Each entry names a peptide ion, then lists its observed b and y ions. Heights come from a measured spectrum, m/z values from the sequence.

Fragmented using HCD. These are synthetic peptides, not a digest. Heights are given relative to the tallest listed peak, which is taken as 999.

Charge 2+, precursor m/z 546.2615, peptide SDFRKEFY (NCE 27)
[182.08,190] [y1];
[203.07,70] [b2];
[329.15,180] [y2];
[382.19,90] [b6^2+];
[445.23,999] [y6^2+];
[455.72,490] [b7^2+];
[502.75,70] [y7^2+];
[506.24,40] [b4];
[586.29,20] [y4];
[634.33,90] [b5];
[742.39,20] [y5];
[763.37,210] [b6];
[889.46,60] [y6];
[910.44,90] [b7]

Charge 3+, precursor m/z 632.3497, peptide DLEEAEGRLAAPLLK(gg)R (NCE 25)
[175.12,20] [y1];
[229.12,310] [b2];
[358.16,160] [b3];
[370.74,689] [y5^2+];
[406.26,90] [y6^2+];
[417.26,70] [y2];
[450.71,110] [b8^2+];
[487.20,70] [b4];
[507.25,90] [b9^2+];
[530.34,120] [y3];
[542.77,160] [b10^2+];
[558.24,40] [b5];
[576.37,10] [y9^2+];
[578.29,100] [b11^2+];
[604.88,220] [y10^2+];
[626.81,20] [b12^2+];
[643.42,80] [y4];
[669.40,320] [y11^2+];
[683.35,10] [b13^2+];
[687.28,20] [b6];
[704.92,549] [y12^2+];
[740.48,609] [y5];
[769.44,779] [y13^2+];
[811.51,160] [y6];
[833.97,999] [y14^2+];
[882.55,40] [y7];
[900.41,50] [b8];
[995.64,10] [y8];
[1013.49,40] [b9];
[1084.53,100] [b10];
[1155.56,270] [b11]

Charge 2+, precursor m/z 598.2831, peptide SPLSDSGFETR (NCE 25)
[175.12,20] [y1];
[185.09,310] [b2];
[276.17,140] [y2];
[298.18,320] [b3];
[385.21,160] [b4];
[405.21,50] [y3];
[500.24,130] [b5];
[506.24,110] [y9^2+];
[552.28,50] [y4];
[554.77,589] [y10^2+];
[587.27,50] [b6];
[609.30,180] [y5];
[644.29,10] [b7];
[696.33,310] [y6];
[791.36,20] [b8];
[811.36,430] [y7];
[898.39,999] [y8];
[920.40,50] [b9];
[1011.47,410] [y9];
[1021.45,10] [b10]

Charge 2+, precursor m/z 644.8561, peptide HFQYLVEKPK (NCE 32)
[147.11,350] [y1];
[244.17,999] [y2];
[285.13,579] [b2];
[372.26,130] [y3];
[413.19,160] [b3];
[501.30,140] [y4];
[689.34,170] [b5];
[788.41,210] [b6];
[876.52,190] [y7];
[917.45,240] [b7];
[1004.58,300] [y8];
[1045.55,130] [b8];
[1151.65,200] [y9]

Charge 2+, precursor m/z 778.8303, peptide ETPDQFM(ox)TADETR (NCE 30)
[175.12,30] [y1];
[231.10,60] [b2];
[276.17,110] [y2];
[405.21,80] [y3];
[520.24,80] [y4];
[591.27,80] [y5];
[663.79,999] [y11^2+];
[692.32,220] [y6];
[714.31,50] [y12^2+];
[839.36,170] [y7];
[986.42,190] [y8];
[1114.48,80] [y9];
[1229.51,70] [y10];
[1326.56,90] [y11]

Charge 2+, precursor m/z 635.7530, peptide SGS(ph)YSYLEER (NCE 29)
[145.06,80] [b2];
[175.12,100] [y1];
[304.16,220] [y2];
[312.06,90] [b3];
[433.20,270] [y3];
[546.29,460] [y4];
[562.15,10] [b5];
[709.35,589] [y5];
[796.38,999] [y6];
[959.45,250] [y7];
[1126.45,30] [y8]

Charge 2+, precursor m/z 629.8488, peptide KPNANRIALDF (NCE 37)
[166.09,190] [y1];
[226.15,90] [b2];
[281.11,160] [y2];
[340.20,20] [b3];
[341.19,50] [b6^2+];
[394.20,10] [y3];
[397.74,20] [b7^2+];
[424.73,10] [y7^2+];
[433.25,60] [b8^2+];
[489.80,40] [b9^2+];
[525.28,30] [b5];
[547.31,120] [b10^2+];
[565.80,50] [y10^2+];
[681.38,30] [b6];
[734.42,30] [y6];
[794.46,10] [b7];
[848.46,140] [y7];
[865.50,40] [b8];
[919.50,220] [y8];
[978.58,20] [b9];
[1033.54,470] [y9];
[1093.61,30] [b10];
[1130.60,999] [y10]

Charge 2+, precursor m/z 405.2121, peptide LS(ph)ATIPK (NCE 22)
[147.11,40] [y1];
[244.17,999] [y2];
[281.09,60] [b2];
[357.25,10] [y3];
[458.30,20] [y4];
[529.33,40] [y5];
[696.33,70] [y6]

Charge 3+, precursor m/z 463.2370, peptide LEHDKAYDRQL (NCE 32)
[132.10,30] [y1];
[243.13,210] [b2];
[260.16,40] [y2];
[347.68,60] [y5^2+];
[380.19,110] [b3];
[383.20,40] [y6^2+];
[416.26,390] [y3];
[447.25,30] [y7^2+];
[486.72,20] [b8^2+];
[495.22,80] [b4];
[504.76,150] [y8^2+];
[531.29,589] [y4];
[564.78,150] [b9^2+];
[573.29,999] [y9^2+];
[623.31,60] [b5];
[628.80,480] [b10^2+];
[637.81,370] [y10^2+];
[694.35,869] [y5];
[765.39,709] [y6];
[893.48,490] [y7];
[1008.51,509] [y8]

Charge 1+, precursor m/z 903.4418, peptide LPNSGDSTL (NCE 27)
[211.14,150] [b2];
[233.15,20] [y2];
[320.18,20] [y3];
[325.19,210] [b3];
[412.22,220] [b4];
[469.24,100] [b5];
[492.23,20] [y5];
[579.26,120] [y6];
[584.27,609] [b6];
[671.30,220] [b7];
[693.30,140] [y7];
[772.35,340] [b8];
[790.36,999] [y8]

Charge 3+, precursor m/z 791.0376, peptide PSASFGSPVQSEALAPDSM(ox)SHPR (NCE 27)
[175.12,36] [y1];
[185.09,107] [b2];
[256.13,71] [b3];
[272.17,250] [y2];
[343.16,107] [b4];
[471.71,428] [y8^2+];
[490.23,71] [b5];
[507.23,143] [y9^2+];
[547.25,107] [b6];
[599.29,107] [y11^2+];
[634.28,178] [b7];
[707.33,36] [y13^2+];
[730.33,107] [y6];
[771.35,36] [y14^2+];
[830.40,71] [b9];
[869.41,143] [y16^2+];
[941.44,250] [y18^2+];
[942.41,999] [y8];
[958.46,107] [b10];
[1013.45,285] [y9];
[1014.98,71] [y19^2+];
[1045.49,357] [b11];
[1050.47,71] [b21^2+];
[1058.49,107] [y20^2+];
[1094.01,71] [y21^2+];
[1126.53,143] [y10];
[1137.53,36] [y22^2+];
[1174.54,71] [b12];
[1197.57,71] [y11];
[1245.57,214] [b13];
[1413.64,36] [y13];
[1429.70,71] [b15]

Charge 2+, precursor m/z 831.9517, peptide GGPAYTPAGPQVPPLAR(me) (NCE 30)
[189.13,30] [y1];
[212.10,80] [b3];
[283.14,130] [b4];
[446.20,80] [b5];
[446.27,20] [y8^2+];
[470.31,20] [y4];
[474.78,10] [y9^2+];
[547.25,130] [b6];
[558.83,230] [y11^2+];
[567.36,380] [y5];
[609.35,100] [y12^2+];
[666.43,40] [y6];
[715.34,20] [b8];
[772.36,20] [b9];
[774.93,20] [y15^2+];
[891.54,140] [y8];
[948.56,150] [y9];
[1019.60,70] [y10];
[1096.54,30] [b12];
[1116.65,999] [y11];
[1217.70,230] [y12];
[1380.76,50] [y13]

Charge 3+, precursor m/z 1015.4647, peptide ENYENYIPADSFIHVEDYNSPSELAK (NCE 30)
[147.11,89] [y1];
[218.15,161] [y2];
[244.09,535] [b2];
[331.23,161] [y3];
[407.16,553] [b3];
[460.28,36] [y4];
[536.20,71] [b4];
[644.36,285] [y6];
[650.24,36] [b5];
[731.39,143] [y7];
[744.85,143] [y13^2+];
[801.39,54] [y14^2+];
[813.30,143] [b6];
[845.44,89] [y8];
[918.44,107] [y16^2+];
[926.39,36] [b7];
[975.96,36] [y17^2+];
[1008.50,196] [y9];
[1060.00,999] [y19^2+];
[1116.54,143] [y20^2+];
[1123.53,89] [y10];
[1252.57,268] [y11];
[1255.10,36] [y22^2+];
[1351.64,196] [y12];
[1488.70,250] [y13];
[1601.78,71] [y14]

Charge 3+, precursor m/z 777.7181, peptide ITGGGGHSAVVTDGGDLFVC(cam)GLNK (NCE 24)
[147.11,60] [y1];
[215.14,180] [b2];
[261.16,170] [y2];
[329.18,10] [b4];
[345.68,10] [y6^2+];
[369.68,30] [b9^2+];
[374.24,20] [y3];
[419.21,110] [b10^2+];
[431.26,180] [y4];
[468.75,40] [b11^2+];
[475.76,50] [y8^2+];
[519.27,40] [b12^2+];
[561.78,10] [y10^2+];
[576.79,100] [b13^2+];
[580.28,20] [b7];
[590.29,10] [y11^2+];
[591.29,500] [y5];
[605.30,80] [b14^2+];
[633.81,30] [b15^2+];
[647.81,30] [y12^2+];
[667.32,10] [b8];
[690.36,519] [y6];
[691.32,490] [b16^2+];
[698.33,100] [y13^2+];
[738.35,70] [b9];
[747.86,210] [b17^2+];
[821.40,110] [b18^2+];
[837.43,999] [y7];
[870.93,30] [b19^2+];
[936.49,320] [b11];
[944.96,10] [y18^2+];
[950.51,160] [y8];
[1036.00,20] [b22^2+];
[1037.54,80] [b12];
[1059.01,210] [y22^2+];
[1065.54,110] [y9];
[1109.53,90] [y23^2+];
[1122.56,80] [y10];
[1152.56,70] [b13];
[1179.58,180] [y11];
[1209.59,20] [b14];
[1266.61,10] [b15];
[1294.61,150] [y12];
[1381.63,120] [b16];
[1395.66,110] [y13];
[1494.73,60] [y14];
[1641.79,10] [b18]